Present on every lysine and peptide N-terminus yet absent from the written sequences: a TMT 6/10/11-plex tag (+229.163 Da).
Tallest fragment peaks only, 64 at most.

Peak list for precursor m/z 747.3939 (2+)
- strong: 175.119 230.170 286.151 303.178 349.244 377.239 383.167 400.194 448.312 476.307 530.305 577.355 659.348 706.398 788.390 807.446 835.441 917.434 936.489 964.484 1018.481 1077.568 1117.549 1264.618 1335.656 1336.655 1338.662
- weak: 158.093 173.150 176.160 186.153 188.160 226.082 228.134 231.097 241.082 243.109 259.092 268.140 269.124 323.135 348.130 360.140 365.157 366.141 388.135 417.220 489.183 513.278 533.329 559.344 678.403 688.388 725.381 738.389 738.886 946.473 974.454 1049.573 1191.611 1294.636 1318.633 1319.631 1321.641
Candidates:
1. FVTEEELNQR	0.99
Modified residues: only the fixed ones; Elemental formula: C62[13C]4H105N16[15N]O22; Error: +0.5 ppm; Matched intensity: 78%; Cleavages seen: 9 of 9; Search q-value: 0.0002; Source protein: Tyrosine--tRNA ligase (TyrRS, Q9VV60); Residues: 408-417; Species: Drosophila melanogaster; Measured neutral mass: 1492.773 Da
Fragment annotation: 175.12 [y1], 303.18 [y2], 417.22 [y3], 530.31 [y4], 659.35 [y5], 788.39 [y6], 917.43 [y7], 1018.48 [y8], 1117.55 [y9], 377.24 [b1], 476.31 [b2], 577.36 [b3], 706.40 [b4], 835.44 [b5], 964.48 [b6], 1077.57 [b7], 1191.61 [b8], 158.09 [y1-NH3], 286.15 [y2-NH3], 400.19 [y3-NH3], 513.28 [y4-NH3], 559.34 [b3-H2O], 688.39 [b4-H2O], 946.47 [b6-H2O], 349.24 [a1], 448.31 [a2], 678.40 [a4], 807.45 [a5], 936.49 [a6], 1049.57 [a7], 738.39 [precursor-H2O++], 738.89 [precursor-NH3++], 228.13 [LN internal], 231.10 [TE internal], 241.08 [EE-H2O internal], 243.11 [NQ internal], 259.09 [EE internal], 360.14 [TEE internal], 388.14 [EEE internal], 489.18 [TEEE internal], 230.17 [intact tag]

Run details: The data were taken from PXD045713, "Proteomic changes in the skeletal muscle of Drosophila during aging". Sample origin: Drosophila melanogaster. Sample conditions: run type: fraction series; strain: w1118; material: thorax (skeletal muscle), male; mixed conditions: age 1 week and 8 weeks; fraction: 10. Protease for the digest: trypsin. Precursors were fragmented using HCD; instrument: Orbitrap Fusion.